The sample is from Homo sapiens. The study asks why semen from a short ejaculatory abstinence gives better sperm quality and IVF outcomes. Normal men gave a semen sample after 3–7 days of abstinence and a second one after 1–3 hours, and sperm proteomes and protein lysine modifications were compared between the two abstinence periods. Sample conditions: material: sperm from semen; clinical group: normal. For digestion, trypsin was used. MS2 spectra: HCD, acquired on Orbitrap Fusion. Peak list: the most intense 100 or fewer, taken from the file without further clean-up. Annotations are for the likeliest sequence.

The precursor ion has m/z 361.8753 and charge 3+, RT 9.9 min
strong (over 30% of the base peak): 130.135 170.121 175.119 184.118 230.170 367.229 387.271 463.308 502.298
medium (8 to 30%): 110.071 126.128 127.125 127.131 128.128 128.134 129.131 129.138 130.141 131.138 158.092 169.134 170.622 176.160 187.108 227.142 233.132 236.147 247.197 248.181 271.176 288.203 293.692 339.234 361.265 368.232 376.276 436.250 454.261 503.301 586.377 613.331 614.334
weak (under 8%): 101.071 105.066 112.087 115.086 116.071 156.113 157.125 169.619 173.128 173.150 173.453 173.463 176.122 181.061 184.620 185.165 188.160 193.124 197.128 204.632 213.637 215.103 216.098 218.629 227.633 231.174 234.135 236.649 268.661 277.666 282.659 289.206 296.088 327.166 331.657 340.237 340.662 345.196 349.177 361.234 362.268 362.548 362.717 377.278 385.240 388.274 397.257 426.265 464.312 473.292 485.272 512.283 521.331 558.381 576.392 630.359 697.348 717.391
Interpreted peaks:
  175.119 y1
  288.203 y2
  387.271 y3
  502.298 y4
  630.359 y5
  717.391 y6
  367.229 b1
  184.118 b1++
  454.261 b2
  227.633 b2++
  697.348 b4
  349.177 b4++
  158.092 y1-NH3
  271.176 y2-NH3
  485.272 y4-NH3
  613.331 y5-NH3
  436.250 b2-H2O
  218.629 b2-H2O++
  282.659 b3-H2O++
  340.662 b4-NH3++
  339.234 a1
  426.265 a2
  187.108 internal-DV-CO
  215.103 internal-DV
  216.098 internal-SQ
  101.071 immonium Q
  110.071 immonium H
  112.087 immonium R-NH3
  230.170 intact tag
  126.128 reporter ion
  127.125 reporter ion
  127.131 reporter ion
  128.128 reporter ion
  128.134 reporter ion
  129.131 reporter ion
  129.138 reporter ion
  130.135 reporter ion
  130.141 reporter ion
  131.138 reporter ion
  176.122 y1 13C
  184.620 b1++ 13C
  231.174 intact tag 13C
  289.206 y2 13C
  340.237 a1 13C
  368.232 b1 13C
  388.274 y3 13C
  503.301 y4 13C
  614.334 y5-NH3 13C
Best hit: (+229.16)-HSQDVLR
Assignment confidence: 99%
Modifications: a TMT 6/10/11-plex tag on the N-terminus; Molecular formula: C43[13C]4H79N14[15N]O14; From protein: Calcium-dependent secretion activator 1 (CADPS, Q9ULU8); Protein positions: 1239-1245; Taxon: Homo sapiens; Neutral mass: 1082.604 Da